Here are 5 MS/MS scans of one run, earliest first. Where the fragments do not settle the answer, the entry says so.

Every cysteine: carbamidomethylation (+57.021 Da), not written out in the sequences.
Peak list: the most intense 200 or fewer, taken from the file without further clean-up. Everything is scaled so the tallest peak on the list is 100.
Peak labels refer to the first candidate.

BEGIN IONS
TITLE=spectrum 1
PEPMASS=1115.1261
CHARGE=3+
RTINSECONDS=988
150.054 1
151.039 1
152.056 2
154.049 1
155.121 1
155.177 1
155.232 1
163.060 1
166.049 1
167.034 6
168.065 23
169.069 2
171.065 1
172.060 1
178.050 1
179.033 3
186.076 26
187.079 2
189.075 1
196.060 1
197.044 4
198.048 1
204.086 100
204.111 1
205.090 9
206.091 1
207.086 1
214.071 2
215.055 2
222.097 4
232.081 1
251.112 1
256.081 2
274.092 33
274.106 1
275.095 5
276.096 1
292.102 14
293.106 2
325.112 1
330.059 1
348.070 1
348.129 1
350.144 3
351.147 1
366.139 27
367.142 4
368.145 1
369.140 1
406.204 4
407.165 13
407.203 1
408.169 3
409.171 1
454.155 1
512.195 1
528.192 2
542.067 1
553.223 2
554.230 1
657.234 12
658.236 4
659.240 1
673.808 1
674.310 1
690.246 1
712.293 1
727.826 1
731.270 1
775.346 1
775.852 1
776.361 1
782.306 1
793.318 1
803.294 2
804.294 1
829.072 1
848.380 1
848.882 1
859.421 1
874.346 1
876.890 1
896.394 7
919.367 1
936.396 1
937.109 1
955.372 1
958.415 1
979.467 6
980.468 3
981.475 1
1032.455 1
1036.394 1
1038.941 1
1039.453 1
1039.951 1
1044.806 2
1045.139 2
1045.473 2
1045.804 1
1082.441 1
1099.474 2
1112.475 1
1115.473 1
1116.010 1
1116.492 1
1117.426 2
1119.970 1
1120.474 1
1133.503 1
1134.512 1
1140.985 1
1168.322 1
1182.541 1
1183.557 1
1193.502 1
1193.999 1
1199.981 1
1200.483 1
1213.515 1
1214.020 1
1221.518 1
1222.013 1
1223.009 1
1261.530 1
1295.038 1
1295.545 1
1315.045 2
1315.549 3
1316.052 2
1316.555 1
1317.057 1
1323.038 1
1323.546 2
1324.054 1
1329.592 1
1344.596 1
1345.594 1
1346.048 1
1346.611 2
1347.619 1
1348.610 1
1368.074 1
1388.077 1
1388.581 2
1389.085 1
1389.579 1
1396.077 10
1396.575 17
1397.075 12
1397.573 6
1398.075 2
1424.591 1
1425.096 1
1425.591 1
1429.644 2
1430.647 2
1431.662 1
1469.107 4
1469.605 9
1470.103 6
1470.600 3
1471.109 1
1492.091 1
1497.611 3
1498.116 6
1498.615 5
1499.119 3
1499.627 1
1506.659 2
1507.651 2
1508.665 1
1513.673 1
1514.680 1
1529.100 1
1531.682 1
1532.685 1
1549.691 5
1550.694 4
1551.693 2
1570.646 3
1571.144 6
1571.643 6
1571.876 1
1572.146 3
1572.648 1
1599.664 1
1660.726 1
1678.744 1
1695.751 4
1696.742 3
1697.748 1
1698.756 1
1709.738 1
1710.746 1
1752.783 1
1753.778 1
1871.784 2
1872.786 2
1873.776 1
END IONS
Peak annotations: -
Possible peptides: none found

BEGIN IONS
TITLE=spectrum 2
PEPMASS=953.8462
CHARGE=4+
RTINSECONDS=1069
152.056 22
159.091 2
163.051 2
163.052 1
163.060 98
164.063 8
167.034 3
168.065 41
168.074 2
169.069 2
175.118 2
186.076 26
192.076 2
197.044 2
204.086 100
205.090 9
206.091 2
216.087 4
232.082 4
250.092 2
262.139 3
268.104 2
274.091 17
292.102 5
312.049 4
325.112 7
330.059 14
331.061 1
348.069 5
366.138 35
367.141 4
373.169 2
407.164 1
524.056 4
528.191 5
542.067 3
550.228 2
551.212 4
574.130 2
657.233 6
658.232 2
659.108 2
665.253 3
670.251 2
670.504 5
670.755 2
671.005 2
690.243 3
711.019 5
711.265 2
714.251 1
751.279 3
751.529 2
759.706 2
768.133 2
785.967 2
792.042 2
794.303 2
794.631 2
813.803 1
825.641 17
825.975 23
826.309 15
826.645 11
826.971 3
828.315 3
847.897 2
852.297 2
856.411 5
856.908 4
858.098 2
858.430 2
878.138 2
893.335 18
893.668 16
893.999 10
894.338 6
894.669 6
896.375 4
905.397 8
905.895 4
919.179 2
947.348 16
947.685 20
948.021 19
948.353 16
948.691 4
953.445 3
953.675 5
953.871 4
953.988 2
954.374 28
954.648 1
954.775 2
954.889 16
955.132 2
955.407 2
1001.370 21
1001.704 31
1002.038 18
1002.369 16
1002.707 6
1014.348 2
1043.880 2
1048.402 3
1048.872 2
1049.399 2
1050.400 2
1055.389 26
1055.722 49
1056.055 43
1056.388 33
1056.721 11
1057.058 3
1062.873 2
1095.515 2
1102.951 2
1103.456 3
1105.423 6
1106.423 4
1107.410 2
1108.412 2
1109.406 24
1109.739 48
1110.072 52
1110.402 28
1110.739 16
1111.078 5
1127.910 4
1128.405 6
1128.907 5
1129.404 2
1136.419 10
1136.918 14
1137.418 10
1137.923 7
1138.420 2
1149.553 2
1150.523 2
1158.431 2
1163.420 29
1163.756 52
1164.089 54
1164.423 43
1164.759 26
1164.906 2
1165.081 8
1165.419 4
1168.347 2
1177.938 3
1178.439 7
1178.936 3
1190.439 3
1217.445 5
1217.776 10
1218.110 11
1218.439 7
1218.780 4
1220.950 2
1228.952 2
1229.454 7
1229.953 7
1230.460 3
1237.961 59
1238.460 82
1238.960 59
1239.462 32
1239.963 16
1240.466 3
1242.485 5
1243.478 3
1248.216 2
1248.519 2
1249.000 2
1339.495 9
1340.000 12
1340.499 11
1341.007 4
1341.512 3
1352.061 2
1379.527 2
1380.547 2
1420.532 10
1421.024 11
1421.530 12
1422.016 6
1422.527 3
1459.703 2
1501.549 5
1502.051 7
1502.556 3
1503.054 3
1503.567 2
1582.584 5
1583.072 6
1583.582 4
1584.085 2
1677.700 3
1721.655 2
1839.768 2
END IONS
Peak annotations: 159.091 [immonium W], 168.065 [HexNAc-2H2O], 169.069 [HexNAc-2H2O isotope], 186.076 [HexNAc-H2O], 204.086 [HexNAc], 205.090 [HexNAc isotope], 206.091 [HexNAc 2nd isotope], 262.139 [y2+], 366.138 [HexHexNAc], 367.141 [HexHexNAc isotope], 373.169 [y3-H2O+], 528.191 [Hex2HexNAc], 551.212 [y4+], 665.253 [y5+], 670.251 [Y2++++], 670.504 [Y2++++ isotope], 670.755 [Y2++++ 2nd isotope], 671.005 [Y2++++ 3rd isotope], 751.279 [Y4++++], 751.529 [Y4++++ isotope], 825.641 [Y1+++], 825.975 [Y1+++ isotope], 826.309 [Y1+++ 2nd isotope], 826.645 [Y1+++ 3rd isotope], 828.315 [y6+], 893.335 [Y2+++], 893.668 [Y2+++ isotope], 893.999 [Y2+++ 2nd isotope], 894.338 [Y2+++ 3rd isotope], 947.348 [Y3+++], 947.685 [Y3+++ isotope], 948.021 [Y3+++ 2nd isotope], 948.353 [Y3+++ 3rd isotope], 1001.370 [Y4+++], 1001.704 [Y4+++ isotope], 1002.038 [Y4+++ 2nd isotope], 1002.369 [Y4+++ 3rd isotope], 1048.402 [y8+], 1049.399 [y8+ isotope], 1050.400 [y8+ 2nd isotope], 1055.389 [Y5+++], 1055.722 [Y5+++ isotope], 1056.055 [Y5+++ 2nd isotope], 1056.388 [Y5+++ 3rd isotope], 1105.423 [y9+], 1106.423 [y9+ isotope], 1136.419 [Y0++], 1136.918 [Y0++ isotope], 1137.418 [Y0++ 2nd isotope], 1137.923 [Y0++ 3rd isotope], 1237.961 [Y1++], 1238.460 [Y1++ isotope], 1238.960 [Y1++ 2nd isotope], 1239.462 [Y1++ 3rd isotope], 1242.485 [y10+], 1243.478 [y10+ isotope], 1339.495 [Y2++], 1340.000 [Y2++ isotope], 1340.499 [Y2++ 2nd isotope], 1341.007 [Y2++ 3rd isotope], 1420.532 [Y3++], 1421.024 [Y3++ isotope], 1421.530 [Y3++ 2nd isotope], 1501.549 [Y4++], 1502.051 [Y4++ isotope], 1502.556 [Y4++ 2nd isotope], 1503.054 [Y4++ 3rd isotope], 1582.584 [Y5++], 1583.072 [Y5++ isotope], 1583.582 [Y5++ 2nd isotope], 1584.085 [Y5++ 3rd isotope]
Possible peptides:
1) WGQNCSCHHGGYYNCEDK with an N-glycan of about 1541 Da, composition not settled: probable

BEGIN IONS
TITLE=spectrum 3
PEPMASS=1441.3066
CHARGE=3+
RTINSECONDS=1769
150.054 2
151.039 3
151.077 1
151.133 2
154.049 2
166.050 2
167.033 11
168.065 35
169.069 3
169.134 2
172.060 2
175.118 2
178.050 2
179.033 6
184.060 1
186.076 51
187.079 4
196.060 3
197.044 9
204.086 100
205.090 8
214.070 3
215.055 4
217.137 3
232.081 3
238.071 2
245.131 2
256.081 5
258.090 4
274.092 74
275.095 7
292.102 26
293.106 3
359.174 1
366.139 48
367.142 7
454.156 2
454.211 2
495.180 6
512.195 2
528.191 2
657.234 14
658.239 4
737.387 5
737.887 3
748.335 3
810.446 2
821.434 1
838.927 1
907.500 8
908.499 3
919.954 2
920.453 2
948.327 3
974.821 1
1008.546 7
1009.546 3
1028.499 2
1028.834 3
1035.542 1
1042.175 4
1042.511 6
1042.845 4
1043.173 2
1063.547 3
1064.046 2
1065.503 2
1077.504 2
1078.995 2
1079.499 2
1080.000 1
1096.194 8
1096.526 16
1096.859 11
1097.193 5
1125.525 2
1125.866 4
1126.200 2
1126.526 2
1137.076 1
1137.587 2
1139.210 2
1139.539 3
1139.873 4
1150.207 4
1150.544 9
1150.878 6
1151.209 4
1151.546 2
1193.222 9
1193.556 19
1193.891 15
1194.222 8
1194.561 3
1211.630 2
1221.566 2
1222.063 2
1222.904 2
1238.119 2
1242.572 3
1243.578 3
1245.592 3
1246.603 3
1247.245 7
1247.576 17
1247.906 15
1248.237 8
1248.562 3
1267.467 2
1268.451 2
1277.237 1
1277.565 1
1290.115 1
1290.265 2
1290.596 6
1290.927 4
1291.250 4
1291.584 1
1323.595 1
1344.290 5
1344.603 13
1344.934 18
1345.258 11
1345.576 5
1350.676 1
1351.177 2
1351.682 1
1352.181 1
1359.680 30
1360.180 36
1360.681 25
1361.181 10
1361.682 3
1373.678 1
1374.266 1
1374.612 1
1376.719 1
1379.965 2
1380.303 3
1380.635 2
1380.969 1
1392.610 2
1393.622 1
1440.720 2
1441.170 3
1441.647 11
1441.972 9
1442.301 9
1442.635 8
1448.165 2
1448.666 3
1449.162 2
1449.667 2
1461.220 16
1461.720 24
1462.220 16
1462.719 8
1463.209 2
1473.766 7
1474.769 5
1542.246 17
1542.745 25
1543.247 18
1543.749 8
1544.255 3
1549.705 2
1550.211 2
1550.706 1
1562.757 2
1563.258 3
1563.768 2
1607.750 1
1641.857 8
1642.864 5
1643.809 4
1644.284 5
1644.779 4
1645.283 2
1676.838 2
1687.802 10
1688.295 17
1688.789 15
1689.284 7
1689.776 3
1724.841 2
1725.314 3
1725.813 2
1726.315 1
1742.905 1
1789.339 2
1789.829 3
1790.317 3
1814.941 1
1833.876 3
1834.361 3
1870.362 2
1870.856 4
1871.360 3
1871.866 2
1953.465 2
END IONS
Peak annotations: -
Possible peptides: unidentified

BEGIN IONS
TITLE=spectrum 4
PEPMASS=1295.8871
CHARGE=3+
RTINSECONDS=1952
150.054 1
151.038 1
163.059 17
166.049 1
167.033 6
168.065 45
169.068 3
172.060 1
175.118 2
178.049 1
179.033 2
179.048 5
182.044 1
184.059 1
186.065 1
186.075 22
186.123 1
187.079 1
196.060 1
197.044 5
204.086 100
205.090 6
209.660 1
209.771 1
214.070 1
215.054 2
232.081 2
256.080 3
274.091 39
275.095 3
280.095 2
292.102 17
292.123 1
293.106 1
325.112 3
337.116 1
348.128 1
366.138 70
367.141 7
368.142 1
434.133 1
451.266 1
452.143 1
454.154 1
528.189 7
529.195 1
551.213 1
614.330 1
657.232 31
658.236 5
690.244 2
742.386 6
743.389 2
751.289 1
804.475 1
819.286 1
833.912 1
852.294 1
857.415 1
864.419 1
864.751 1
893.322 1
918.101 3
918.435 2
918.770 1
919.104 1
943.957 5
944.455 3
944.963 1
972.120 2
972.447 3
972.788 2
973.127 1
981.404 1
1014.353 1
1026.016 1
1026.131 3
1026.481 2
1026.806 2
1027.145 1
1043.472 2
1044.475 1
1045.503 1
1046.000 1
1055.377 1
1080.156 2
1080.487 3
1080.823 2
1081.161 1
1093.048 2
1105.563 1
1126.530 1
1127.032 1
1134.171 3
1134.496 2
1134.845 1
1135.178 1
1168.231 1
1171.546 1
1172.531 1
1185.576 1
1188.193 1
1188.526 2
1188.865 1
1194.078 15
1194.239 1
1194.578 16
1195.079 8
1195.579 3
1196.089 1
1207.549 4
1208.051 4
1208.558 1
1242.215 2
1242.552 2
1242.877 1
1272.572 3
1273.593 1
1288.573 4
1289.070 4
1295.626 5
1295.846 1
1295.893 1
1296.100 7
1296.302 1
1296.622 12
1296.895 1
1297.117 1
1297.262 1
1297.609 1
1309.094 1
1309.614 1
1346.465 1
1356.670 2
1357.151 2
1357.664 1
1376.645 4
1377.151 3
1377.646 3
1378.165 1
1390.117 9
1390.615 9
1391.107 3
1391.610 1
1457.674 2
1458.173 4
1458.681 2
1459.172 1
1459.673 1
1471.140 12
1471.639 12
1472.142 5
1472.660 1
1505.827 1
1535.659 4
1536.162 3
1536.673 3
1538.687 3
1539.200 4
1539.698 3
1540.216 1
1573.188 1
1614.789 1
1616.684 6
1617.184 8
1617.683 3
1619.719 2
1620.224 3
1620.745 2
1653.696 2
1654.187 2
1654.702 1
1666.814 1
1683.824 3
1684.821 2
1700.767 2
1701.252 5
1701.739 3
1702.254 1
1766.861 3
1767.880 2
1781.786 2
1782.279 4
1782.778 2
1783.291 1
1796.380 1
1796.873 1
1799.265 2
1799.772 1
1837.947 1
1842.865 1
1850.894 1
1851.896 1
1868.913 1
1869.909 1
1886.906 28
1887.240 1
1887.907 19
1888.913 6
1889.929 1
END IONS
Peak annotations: 168.065 [HexNAc-2H2O], 169.068 [HexNAc-2H2O isotope], 175.118 [y1+], 186.075 [HexNAc-H2O], 187.079 [HexNAc-H2O isotope], 204.086 [HexNAc], 205.090 [HexNAc isotope], 366.138 [HexHexNAc], 367.141 [HexHexNAc isotope], 368.142 [HexHexNAc 2nd isotope], 528.189 [Hex2HexNAc], 529.195 [Hex2HexNAc isotope], 742.386 [y5+], 743.389 [y5+ isotope], 857.415 [y6+], 943.957 [Y1++], 944.455 [Y1++ isotope], 944.963 [Y1++ 2nd isotope], 1043.472 [y8+], 1044.475 [y8+ isotope], 1045.503 [Y2++], 1046.000 [Y2++ isotope], 1126.530 [Y3++], 1127.032 [Y3++ isotope], 1171.546 [y9+], 1207.549 [Y4++], 1208.051 [Y4++ isotope], 1208.558 [Y4++ 2nd isotope], 1272.572 [y10+], 1288.573 [Y5++], 1289.070 [Y5++ isotope], 1683.824 [Y0+], 1684.821 [Y0+ isotope], 1886.906 [Y1+], 1887.907 [Y1+ isotope], 1888.913 [Y1+ 2nd isotope], 1889.929 [Y1+ 3rd isotope]
Possible peptides:
1) LANLTQGEDQYYLR plus an N-glycan near 2200 Da; its composition is open, taking the precursor as the M+2 isotope peak: probable

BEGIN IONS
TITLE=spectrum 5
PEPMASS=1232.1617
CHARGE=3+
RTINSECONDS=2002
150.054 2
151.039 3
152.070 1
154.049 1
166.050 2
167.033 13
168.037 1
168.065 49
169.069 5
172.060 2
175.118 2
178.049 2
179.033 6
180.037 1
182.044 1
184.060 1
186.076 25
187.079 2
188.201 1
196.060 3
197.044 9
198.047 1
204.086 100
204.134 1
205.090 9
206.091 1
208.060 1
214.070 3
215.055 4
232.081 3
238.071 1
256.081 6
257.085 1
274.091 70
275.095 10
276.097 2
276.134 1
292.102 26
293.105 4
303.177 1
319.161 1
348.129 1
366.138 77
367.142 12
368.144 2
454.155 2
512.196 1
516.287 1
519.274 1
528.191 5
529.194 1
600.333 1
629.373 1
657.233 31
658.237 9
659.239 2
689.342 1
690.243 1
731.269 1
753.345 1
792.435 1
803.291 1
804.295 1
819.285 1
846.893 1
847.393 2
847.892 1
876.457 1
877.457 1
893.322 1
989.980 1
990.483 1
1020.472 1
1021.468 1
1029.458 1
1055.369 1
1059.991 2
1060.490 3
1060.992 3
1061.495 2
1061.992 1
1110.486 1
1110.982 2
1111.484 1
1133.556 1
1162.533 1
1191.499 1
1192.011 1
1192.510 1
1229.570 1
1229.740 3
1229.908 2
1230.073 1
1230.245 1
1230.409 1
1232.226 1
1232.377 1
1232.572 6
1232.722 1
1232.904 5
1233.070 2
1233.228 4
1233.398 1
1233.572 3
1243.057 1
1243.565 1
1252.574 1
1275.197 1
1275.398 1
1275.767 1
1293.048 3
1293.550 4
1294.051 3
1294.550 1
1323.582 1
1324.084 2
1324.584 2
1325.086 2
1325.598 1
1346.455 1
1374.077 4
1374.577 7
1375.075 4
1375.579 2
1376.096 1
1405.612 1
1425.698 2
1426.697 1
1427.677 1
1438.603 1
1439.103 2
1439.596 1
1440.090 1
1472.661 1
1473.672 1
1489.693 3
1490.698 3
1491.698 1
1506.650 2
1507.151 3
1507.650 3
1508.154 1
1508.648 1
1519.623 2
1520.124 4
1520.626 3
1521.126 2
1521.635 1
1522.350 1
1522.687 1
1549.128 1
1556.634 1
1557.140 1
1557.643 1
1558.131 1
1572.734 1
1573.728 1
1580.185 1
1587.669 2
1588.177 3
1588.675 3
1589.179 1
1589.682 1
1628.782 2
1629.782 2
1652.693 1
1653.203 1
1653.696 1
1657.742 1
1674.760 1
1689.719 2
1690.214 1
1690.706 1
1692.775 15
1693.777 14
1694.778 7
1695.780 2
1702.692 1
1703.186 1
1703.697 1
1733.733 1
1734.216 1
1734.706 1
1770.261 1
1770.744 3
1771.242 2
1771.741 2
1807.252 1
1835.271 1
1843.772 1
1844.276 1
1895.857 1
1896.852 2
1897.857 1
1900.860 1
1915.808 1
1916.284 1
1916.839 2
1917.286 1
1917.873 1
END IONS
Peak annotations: -
Possible peptides: not identified

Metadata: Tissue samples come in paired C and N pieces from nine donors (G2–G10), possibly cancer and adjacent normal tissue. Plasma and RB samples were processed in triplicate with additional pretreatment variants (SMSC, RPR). Cleavage enzyme: trypsin. Fragmentation | HCD.